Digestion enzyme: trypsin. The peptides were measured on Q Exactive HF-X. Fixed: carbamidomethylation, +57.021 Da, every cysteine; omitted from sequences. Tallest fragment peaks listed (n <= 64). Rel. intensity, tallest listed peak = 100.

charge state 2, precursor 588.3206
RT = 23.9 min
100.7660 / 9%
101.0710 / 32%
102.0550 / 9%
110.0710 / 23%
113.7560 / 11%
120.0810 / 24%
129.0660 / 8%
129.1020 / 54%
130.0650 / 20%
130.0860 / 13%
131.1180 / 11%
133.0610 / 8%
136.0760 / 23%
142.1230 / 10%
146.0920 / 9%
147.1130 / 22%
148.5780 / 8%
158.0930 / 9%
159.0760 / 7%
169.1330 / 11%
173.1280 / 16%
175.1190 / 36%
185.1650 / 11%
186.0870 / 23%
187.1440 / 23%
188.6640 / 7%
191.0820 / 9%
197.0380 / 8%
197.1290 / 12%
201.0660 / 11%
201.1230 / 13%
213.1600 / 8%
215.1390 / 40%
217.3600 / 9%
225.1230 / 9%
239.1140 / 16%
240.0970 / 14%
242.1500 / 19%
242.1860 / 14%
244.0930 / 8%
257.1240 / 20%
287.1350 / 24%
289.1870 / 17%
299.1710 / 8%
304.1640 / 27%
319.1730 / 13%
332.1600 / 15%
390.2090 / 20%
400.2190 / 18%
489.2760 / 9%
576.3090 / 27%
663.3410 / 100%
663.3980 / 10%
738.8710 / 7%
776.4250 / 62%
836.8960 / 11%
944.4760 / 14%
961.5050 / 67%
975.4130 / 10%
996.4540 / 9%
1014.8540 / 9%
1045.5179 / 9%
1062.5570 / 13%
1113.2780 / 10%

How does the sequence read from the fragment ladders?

The 2+ precursor at m/z 588.3206 corresponds to a neutral mass of 1174.627 Da.

From a start of water plus a proton (19.018), the y ions read from the C-terminal end:
y1 175.1190: +156.1012 = R
y3 319.1730: +144.0540 = a gap, perhaps G + S
y4 390.2090: +71.0360 = A
y5 489.2760: +99.0670 = V
y6 576.3090: +87.0330 = S
y7 663.3410: +87.0320 = S
y8 776.4250: +113.0840 = L/I
y10 961.5050: +185.0800 = a gap, perhaps A + N, or G + Q
y11 1062.5570: +101.0520 = T
MH+ exceeds the last y ion by 113.08, corresponding to L/I

b series, read from the N-terminus, starting from a proton (1.007):
b2 215.1390: +214.1317 = a gap, perhaps L/I + T
b4 400.2190: +185.0800 = a gap, perhaps A + N, or G + Q

The steps fix LT[gap 185.0800]LSSVA[gap 144.0540]R, where a mass stands for residues that they leave open. Mass does not tell L from I, so L stands for either.

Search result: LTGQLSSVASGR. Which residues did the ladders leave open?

185.0800 = GQ (calculated 185.080)
144.0540 = SG (calculated 144.053)
The peptide's calculated mass is 1174.631 Da.

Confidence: 0.99
Peaks accounted for:
  175.1190 y(1)
  319.1730 y(3)
  390.2090 y(4)
  489.2760 y(5)
  576.3090 y(6)
  663.3410 y(7)
  776.4250 y(8)
  961.5050 y(10)
  1062.5570 y(11)
  215.1390 b(2)
  400.2190 b(4)
  158.0930 y(1)-NH3
  944.4760 y(10)-NH3
  1045.5179 y(11)-NH3
  197.1290 b(2)-H2O
  187.1440 a(2)
  159.0760 int TG
  173.1280 int LS-CO
  186.0870 int GQ
  201.1230 int LS
  242.1500 int QL
  287.1350 int TGQ
  299.1710 int GQL
  101.0710 Imm-Q